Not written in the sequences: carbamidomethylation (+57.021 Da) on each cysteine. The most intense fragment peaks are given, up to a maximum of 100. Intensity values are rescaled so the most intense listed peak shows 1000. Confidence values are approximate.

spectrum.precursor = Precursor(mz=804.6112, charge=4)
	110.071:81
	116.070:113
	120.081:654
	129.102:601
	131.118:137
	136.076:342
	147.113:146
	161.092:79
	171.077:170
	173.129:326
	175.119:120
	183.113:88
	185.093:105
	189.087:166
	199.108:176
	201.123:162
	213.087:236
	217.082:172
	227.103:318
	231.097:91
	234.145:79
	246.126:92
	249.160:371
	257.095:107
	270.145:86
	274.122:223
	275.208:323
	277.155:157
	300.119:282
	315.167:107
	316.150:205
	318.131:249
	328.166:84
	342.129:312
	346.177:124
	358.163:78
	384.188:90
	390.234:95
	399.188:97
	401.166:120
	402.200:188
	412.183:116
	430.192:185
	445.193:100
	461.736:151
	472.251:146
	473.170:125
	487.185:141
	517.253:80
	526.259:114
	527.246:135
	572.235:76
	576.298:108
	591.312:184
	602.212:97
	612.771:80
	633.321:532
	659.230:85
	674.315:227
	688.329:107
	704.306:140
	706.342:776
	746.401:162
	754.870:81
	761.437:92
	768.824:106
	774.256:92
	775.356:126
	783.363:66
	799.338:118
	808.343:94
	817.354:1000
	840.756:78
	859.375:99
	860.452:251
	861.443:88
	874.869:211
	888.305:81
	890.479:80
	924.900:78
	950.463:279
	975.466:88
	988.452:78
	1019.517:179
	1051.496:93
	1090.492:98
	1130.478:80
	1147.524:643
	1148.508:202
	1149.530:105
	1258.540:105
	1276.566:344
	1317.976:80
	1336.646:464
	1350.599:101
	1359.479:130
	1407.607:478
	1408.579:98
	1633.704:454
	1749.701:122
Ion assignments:
147.113 y1
275.208 y2
390.234 y3
576.298 y5
633.321 y6
746.401 y7
860.452 y8
975.466 y9
1090.492 y10
1147.524 y11
1276.566 y12
1407.607 y13
704.306 y13²⁺
768.824 y14²⁺
1633.704 y15
817.354 y15²⁺
874.869 y16²⁺
277.155 b2
591.312 b5
706.342 b6
402.200 b7²⁺
950.463 b8
526.259 b9²⁺
129.102 y1-H2O
808.343 y15-H2O²⁺
688.329 b6-H2O
517.253 b9-H2O²⁺
249.160 a2
161.092 int. TS-CO
171.077 int. TS-H2O
173.129 int. TV-CO
183.113 int. TV-H2O
185.093 int. DP-CO
189.087 int. TS
199.108 int. PE-CO
201.123 int. TV
213.087 int. DP
217.082 int. SE
227.103 int. PE
231.097 int. ET
300.119 int. TSE-H2O
315.167 int. KGE
316.150 int. TVD
318.131 int. TSE
328.166 int. PFT-H2O
342.129 int. EDP
346.177 int. PFT
430.192 int. KGED
445.193 int. ETVD
473.170 int. DPEM
487.185 int. PEME
659.230 int. PEMEGD
120.081 imm. F
136.076 imm. Y
Assignment: YLKGEDPFTSETVDPEMEGDDNLGGEDKK
Conf.: almost certain
Modifications: none
Monoisotopic mass: 3214.4136 Da
Precursor mass error: +0.7 ppm
Bond coverage: 21 of 28
Source protein: A-kinase anchor protein 8 (AKAP8, O43823)
Location: 539-567
Taxon: Homo sapiens

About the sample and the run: The sample derives from Homo sapiens. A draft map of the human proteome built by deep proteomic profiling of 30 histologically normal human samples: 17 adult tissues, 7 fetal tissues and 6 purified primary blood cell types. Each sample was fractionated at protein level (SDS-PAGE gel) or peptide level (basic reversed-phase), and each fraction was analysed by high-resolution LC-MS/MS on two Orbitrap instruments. Experimental condition: clinical group: histologically normal; time: adult; material: testis; extract: basic reversed-phase peptide fractionation; method: basic reversed-phase fractionation, LTQ Orbitrap Elite; fraction: 21. The proteins underwent trypsin digestion. Peptide fragmentation: HCD.